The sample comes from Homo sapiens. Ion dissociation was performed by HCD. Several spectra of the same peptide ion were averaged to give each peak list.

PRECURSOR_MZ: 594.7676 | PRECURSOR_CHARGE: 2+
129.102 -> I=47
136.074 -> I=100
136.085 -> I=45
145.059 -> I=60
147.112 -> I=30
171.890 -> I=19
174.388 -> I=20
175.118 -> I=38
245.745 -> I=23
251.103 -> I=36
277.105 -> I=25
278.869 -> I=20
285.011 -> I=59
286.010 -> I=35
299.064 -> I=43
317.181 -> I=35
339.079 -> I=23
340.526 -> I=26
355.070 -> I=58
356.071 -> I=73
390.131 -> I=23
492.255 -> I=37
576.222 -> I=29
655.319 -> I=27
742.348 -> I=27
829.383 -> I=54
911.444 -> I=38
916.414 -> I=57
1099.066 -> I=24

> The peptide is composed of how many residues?
Number of residues: 11.

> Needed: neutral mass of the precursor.
In daltons, 1187.521, from (m/z − 1.00728) × 2.

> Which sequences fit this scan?
SGQSSSYGPYR, confident

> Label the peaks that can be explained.
* 175.118 = y(1)
* 492.255 = y(4)
* 655.319 = y(5)
* 742.348 = y(6)
* 829.383 = y(7)
* 916.414 = y(8)
* 145.059 = b(2)
* 136.074 = imm. Y

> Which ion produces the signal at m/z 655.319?
The ion y(5) accounts for m/z 655.319: the last 5 residues (YGPYR), charge 1+.